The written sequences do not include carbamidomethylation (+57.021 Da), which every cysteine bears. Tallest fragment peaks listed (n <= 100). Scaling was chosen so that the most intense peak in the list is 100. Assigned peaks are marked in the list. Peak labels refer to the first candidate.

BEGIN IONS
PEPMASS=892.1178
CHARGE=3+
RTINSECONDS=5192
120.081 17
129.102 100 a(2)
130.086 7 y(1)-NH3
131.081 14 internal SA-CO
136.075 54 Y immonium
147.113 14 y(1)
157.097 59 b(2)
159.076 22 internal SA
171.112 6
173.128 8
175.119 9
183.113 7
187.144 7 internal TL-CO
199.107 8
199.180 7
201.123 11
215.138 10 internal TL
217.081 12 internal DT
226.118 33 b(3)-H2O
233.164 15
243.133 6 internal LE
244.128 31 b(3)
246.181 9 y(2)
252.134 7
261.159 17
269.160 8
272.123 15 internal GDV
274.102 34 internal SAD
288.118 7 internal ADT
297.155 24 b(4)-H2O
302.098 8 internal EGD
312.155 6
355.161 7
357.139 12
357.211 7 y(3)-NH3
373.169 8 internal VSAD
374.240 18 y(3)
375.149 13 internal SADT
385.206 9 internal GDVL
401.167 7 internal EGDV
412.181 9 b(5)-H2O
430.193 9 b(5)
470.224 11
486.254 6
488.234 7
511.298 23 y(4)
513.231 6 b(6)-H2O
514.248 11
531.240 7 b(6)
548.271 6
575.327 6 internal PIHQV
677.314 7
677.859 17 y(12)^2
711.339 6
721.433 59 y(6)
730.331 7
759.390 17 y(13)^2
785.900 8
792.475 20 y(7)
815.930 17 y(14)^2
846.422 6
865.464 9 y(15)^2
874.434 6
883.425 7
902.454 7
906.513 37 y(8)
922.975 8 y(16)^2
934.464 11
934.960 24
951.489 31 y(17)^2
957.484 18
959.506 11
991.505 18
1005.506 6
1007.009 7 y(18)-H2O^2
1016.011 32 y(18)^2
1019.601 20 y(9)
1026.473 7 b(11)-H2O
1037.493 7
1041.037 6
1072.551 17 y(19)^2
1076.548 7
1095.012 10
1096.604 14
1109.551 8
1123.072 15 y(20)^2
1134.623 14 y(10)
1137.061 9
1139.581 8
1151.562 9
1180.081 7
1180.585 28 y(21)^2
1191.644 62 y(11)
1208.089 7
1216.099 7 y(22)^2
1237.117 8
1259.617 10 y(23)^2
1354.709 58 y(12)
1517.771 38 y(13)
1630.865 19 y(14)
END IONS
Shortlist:
* GVSADTLEGDVLYYGDINAPIHQVK	99%
Modified residues: none; Formula: C119H184N30O40; Calculated mass: 2673.3286 Da; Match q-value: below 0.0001; Residues the ladder does not order: G1-V2, P20-I21

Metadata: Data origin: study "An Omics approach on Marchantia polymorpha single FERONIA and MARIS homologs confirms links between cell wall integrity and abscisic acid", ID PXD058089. This sample is of Marchantia polymorpha origin. Conditions of this sample: run type: fraction series; material: thallus with rhizoids; pooled conditions: Tak-1, Tak-2, Mpfer-1, Mpmri-1; extract: strong cation exchange fractionation; fraction: SCX fraction 8. Digestion enzyme: trypsin. For these measurements the instrument was Q Exactive Plus and fragmentation was done by HCD.